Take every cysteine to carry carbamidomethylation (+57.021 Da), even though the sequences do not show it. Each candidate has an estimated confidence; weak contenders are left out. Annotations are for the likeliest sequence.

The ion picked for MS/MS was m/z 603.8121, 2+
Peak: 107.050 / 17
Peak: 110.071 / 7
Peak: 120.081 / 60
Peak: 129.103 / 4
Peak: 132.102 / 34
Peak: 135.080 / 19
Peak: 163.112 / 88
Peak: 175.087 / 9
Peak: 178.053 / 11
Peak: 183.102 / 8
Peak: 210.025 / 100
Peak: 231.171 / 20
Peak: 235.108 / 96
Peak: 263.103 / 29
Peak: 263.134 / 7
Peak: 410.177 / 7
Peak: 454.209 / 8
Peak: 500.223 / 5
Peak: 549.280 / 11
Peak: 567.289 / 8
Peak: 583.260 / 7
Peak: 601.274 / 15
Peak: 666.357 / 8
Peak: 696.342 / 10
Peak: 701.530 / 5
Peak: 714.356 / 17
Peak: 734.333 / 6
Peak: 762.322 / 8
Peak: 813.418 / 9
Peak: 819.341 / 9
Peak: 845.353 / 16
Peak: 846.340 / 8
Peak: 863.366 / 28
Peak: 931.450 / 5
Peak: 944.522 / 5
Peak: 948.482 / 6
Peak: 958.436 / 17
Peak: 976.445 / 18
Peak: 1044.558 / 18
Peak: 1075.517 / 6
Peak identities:
132.102 → y1
231.171 → y2
944.522 → y8
263.103 → b2
762.322 → b6
863.366 → b7
976.445 → b8
1075.517 → b9
845.353 → b7-H2O
846.340 → b7-NH3
958.436 → b8-H2O
235.108 → a2
500.223 → internal-FTNH
110.071 → imm. H
120.081 → imm. F
ID: DFFTNHTLVL
Match probability: 0.99
PTMs: none
Calculated monoisotopic mass: 1205.6081 Da
Precursor mass error: +1.3 ppm
Share of listed intensity explained: 47%
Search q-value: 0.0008
Protein: Protein-arginine deiminase type-4 (PADI4, Q9UM07)
Measured neutral mass: 1205.610 Da
Specificity: one end was not made by the enzyme

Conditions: The protease here was trypsin. Fragmentation by HCD; spectra measured on Q Exactive.